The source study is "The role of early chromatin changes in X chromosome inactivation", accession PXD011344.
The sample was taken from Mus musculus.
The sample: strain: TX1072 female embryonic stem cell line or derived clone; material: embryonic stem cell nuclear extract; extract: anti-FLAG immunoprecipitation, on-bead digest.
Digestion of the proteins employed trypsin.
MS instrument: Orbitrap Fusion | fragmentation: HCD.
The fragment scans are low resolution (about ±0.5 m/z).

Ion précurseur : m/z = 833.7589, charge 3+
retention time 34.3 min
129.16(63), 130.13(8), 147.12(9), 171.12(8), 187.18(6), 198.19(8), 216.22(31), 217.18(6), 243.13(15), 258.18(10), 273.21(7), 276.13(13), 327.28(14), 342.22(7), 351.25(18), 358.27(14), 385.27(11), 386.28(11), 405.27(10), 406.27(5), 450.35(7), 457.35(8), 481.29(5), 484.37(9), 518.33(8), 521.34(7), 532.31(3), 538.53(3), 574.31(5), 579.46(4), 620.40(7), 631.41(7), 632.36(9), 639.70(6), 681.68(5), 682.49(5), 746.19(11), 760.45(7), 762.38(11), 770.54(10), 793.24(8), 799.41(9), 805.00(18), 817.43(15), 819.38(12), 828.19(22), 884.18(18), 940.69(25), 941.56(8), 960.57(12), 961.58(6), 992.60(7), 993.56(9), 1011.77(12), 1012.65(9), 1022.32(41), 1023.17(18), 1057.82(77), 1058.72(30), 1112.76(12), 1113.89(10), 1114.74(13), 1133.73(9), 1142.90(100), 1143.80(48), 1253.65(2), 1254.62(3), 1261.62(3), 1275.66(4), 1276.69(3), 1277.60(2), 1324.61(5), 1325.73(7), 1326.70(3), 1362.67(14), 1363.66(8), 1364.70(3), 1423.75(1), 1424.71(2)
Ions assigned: y1+ +K (147.12), y2+ +E (276.13), y3+ +E (405.27), y4+ +L (518.33), y5+ +N (632.36), y6+ +K (760.45), y8+ +AE (960.57), y9++ +D (538.53), y11+ +EA (1275.66), y12+ +S (1362.67), y13++ +K (746.19), y14++ +F (819.38), y15++ +E (884.18), y16++ +I (940.69), y17++ +Y (1022.32), y18++ +A (1057.82), y20++ +GI (1142.90), y21+++ +K (805.00), b2+ +SK (216.22), b3+ +G (273.21), b4+ +I (386.28), b5+ +A (457.35), b6+ +Y (620.40), b13+ (1424.71), b14++ +D (770.54), b20++ (1112.76), y1-H2O+ (129.16), y2-H2O+ (258.18), y20-H2O++ (1133.73), b2-H2O+ (198.19), b9-NH3+ (992.60), a4+ or b7-H2O++ (358.27), prec-H2O+++ (828.19), y8+ iso1 (961.58), y11+ iso1 (1276.69), y12+ iso1 (1363.66)
Interpretation: SKGIAYIEFKSEADAEKNLEEK
Assignment confidence: 99%
Mods: none | Formula: C110H175N27O39 | Calculated mass: 2498.2540 Da | Precursor error: +0.3 ppm | Matched intensity: 62% | Cleavages seen: 19 of 21 | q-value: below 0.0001 | Taxon: Mus musculus | Precursor neutral mass: 2498.255 Da